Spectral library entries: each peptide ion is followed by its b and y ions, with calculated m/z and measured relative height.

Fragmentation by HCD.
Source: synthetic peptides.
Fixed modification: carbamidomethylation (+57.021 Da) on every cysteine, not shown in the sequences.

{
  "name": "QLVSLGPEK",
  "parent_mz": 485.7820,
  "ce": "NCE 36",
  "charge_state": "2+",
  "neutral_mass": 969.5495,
  "mass_to_charge": [147.11, 242.15, 272.16, 276.16, 341.22, 373.21, 428.25, 430.23, 543.31, 598.36, 630.35, 729.41, 824.45, 842.50],
  "ab": [205, 94, 3, 66, 37, 501, 2, 999, 288, 2, 750, 386, 7, 36],
  "ion": ["y1", "b2", "y5^2", "y2", "b3", "y3", "b4", "y4", "y5", "b6", "y6", "y7", "b8", "y8"]
}

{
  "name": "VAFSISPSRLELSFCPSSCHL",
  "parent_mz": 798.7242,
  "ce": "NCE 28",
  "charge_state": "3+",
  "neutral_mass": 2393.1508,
  "mass_to_charge": [171.11, 269.16, 318.18, 350.66, 405.21, 429.19, 430.67, 516.22, 518.30, 594.32, 603.26, 604.27, 605.33, 700.31, 803.38, 860.34, 895.42, 938.94, 995.48, 1007.41, 1039.00, 1058.60, 1063.51, 1094.44, 1112.53, 1148.05, 1187.64, 1207.52, 1300.73, 1387.76, 1449.65, 1534.83],
  "ab": [427, 283, 127, 81, 146, 114, 94, 93, 25, 23, 52, 30, 33, 761, 22, 221, 526, 999, 356, 103, 536, 20, 25, 131, 369, 137, 66, 44, 40, 32, 27, 41],
  "ion": ["b2", "y2", "b3", "y6^2", "b4", "y3", "y7^2", "y4", "b5", "b11^2", "y5", "y10^2", "b6", "y6", "y13^2", "y7", "y15^2", "y16^2", "y17^2", "y8", "y18^2", "b10", "b19^2", "y9", "y19^2", "y20^2", "b11", "y10", "b12", "b13", "y12", "b14"]
}

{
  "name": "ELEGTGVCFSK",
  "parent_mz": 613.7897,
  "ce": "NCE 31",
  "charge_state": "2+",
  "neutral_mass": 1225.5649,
  "mass_to_charge": [147.11, 234.14, 243.13, 372.18, 381.21, 399.69, 541.24, 640.31, 697.33, 798.38, 855.40, 984.45],
  "ab": [332, 343, 678, 166, 275, 53, 849, 246, 799, 346, 999, 782],
  "ion": ["y1", "y2", "b2", "b3", "y3", "y7^2", "y4", "y5", "y6", "y7", "y8", "y9"]
}

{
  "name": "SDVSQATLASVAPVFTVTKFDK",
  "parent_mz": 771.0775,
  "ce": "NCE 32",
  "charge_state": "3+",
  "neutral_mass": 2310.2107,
  "mass_to_charge": [147.11, 203.07, 302.13, 389.17, 409.21, 591.33, 626.85, 638.35, 719.90, 811.96, 838.47, 985.54, 1084.60, 1181.66, 1252.69, 1351.76, 1438.79, 1509.83],
  "ab": [222, 354, 289, 147, 98, 409, 233, 176, 75, 123, 176, 287, 110, 999, 525, 129, 196, 129],
  "ion": ["y1", "b2", "b3", "b4", "y3", "y10^2", "y11^2", "y5", "y13^2", "y15^2", "y7", "y8", "y9", "y10", "y11", "y12", "y13", "y14"]
}

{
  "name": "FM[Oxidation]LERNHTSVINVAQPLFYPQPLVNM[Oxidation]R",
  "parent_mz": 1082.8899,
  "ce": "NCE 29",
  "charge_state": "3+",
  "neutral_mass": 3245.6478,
  "mass_to_charge": [175.12, 436.20, 485.76, 523.25, 566.76, 616.30, 672.84, 729.86, 745.40, 745.89, 779.40, 807.38, 814.91, 873.46, 878.94, 927.47, 944.44, 970.51, 984.01, 1057.55, 1133.58, 1139.08, 1231.59, 1280.65, 1344.67, 1490.78, 1618.84, 1689.88, 1756.88],
  "ab": [79, 110, 94, 69, 118, 295, 283, 914, 288, 183, 660, 64, 544, 57, 657, 69, 66, 999, 134, 151, 296, 58, 86, 251, 83, 588, 75, 61, 145],
  "ion": ["y1", "y3", "y8^2", "b8^2", "b9^2", "b10^2", "b11^2", "b12^2", "y6", "y12^2", "b13^2", "b6", "b14^2", "y7", "b15^2", "b16^2", "b7", "y8", "b17^2", "b18^2", "y9", "b19^2", "b10", "y10", "b11", "y12", "y13", "y14", "b15"]
}